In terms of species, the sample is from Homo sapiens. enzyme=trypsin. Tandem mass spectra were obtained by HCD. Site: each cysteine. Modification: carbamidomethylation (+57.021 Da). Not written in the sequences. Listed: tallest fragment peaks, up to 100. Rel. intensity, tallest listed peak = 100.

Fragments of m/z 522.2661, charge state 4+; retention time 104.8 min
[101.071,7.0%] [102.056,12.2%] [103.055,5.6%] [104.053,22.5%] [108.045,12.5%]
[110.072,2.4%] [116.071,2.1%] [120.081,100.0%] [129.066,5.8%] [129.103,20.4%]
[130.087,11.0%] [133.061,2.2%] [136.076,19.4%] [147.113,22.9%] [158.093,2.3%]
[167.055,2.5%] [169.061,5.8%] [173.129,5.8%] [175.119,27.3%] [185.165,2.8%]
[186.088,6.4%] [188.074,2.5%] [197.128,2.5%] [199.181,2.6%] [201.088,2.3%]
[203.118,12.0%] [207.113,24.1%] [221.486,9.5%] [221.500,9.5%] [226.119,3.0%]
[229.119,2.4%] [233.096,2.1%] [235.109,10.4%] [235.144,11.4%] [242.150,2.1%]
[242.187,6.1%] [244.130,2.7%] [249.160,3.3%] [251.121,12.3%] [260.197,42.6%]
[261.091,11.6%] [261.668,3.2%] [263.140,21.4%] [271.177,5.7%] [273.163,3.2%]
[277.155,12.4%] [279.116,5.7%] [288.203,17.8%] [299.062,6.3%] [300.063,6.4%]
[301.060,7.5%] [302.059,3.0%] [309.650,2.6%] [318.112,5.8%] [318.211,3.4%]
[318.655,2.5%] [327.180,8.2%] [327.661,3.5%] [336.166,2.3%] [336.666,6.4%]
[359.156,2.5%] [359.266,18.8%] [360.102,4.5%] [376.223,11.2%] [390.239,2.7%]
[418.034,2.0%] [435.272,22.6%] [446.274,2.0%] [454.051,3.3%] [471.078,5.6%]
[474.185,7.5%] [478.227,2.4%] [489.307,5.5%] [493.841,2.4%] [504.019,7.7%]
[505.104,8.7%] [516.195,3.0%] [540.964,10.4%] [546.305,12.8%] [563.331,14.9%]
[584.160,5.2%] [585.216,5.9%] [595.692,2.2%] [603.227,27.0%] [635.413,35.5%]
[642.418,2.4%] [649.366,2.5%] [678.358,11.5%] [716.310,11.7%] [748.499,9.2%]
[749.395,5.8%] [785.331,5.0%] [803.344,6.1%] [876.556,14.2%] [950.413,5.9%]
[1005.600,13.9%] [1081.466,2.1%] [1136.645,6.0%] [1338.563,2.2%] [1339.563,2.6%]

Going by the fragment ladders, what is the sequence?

Neutral mass 2085.035 Da (precursor m/z 522.2661, 4+).

Take water plus a proton (19.018) as the start and read the y series from the C-terminus:
y1 147.113: +128.095 = K
y2 260.197: +113.084 = L/I
y3 359.266: +99.069 = V
y5 635.413: +276.147 = a gap that could be L/I + Y
y6 748.499: +113.086 = L/I
y? 876.556: +128.057 = a gap that could be Q, or A + G
y? 1005.600: +129.044 = E
y? 1136.645: +131.045 = M
Step from the last y ion to MH+: 949.40 = unidentified residues

b ladder (N-terminus first), start = proton (1.007):
b2 244.130: +243.123 = a gap that could be D + K, or R + S
b3 359.156: +115.026 = D
b4 474.185: +115.029 = D
b5 603.227: +129.042 = E
b6 716.310: +113.083 = L/I
b7 803.344: +87.034 = S
b8 950.413: +147.069 = F
b? 1338.563: +388.150 = unidentified residues

Sequence with mass gaps: {243.123}DDELSFME{128.057}L{276.147}VLK. L stands for leucine or isoleucine, which have the same mass.

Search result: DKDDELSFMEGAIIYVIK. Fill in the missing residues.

- DK: calculated 243.122, observed 243.123
- GA: calculated 128.059, observed 128.057
- IY: calculated 276.147, observed 276.147
Total: 2085.034 Da calculated, 2085.035 Da from the precursor.

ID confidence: almost certain
Matched peaks:
m/z 147.113: y1
m/z 260.197: y2
m/z 359.266: y3
m/z 261.668: y4^2+
m/z 635.413: y5
m/z 318.211: y5^2+
m/z 748.499: y6
m/z 876.556: y8
m/z 1005.600: y9
m/z 1136.645: y10
m/z 244.130: b2
m/z 359.156: b3
m/z 474.185: b4
m/z 603.227: b5
m/z 716.310: b6
m/z 803.344: b7
m/z 950.413: b8
m/z 1338.563: b12
m/z 129.103: y1-18
m/z 130.087: y1-17
m/z 242.187: y2-18
m/z 226.119: b2-18
m/z 585.216: b5-18
m/z 785.331: b7-18
m/z 101.071: int GA-28
m/z 129.066: int GA
m/z 207.113: int SF-28
m/z 233.096: int ME-28
m/z 235.109: int SF
m/z 235.144: int YV-28
m/z 242.150: int GAI
m/z 249.160: int IY-28
m/z 251.121: int FM-28
m/z 261.091: int ME
m/z 263.140: int YV
m/z 277.155: int IY
m/z 279.116: int FM
m/z 318.112: int MEG
m/z 360.102: int DDE
m/z 376.223: int IYV
m/z 390.239: int IIY
m/z 489.307: int IIYV
m/z 102.056: imm(E)
m/z 104.053: imm(M)
m/z 120.081: imm(F)
m/z 136.076: imm(Y)
m/z 1339.563: b12 isotope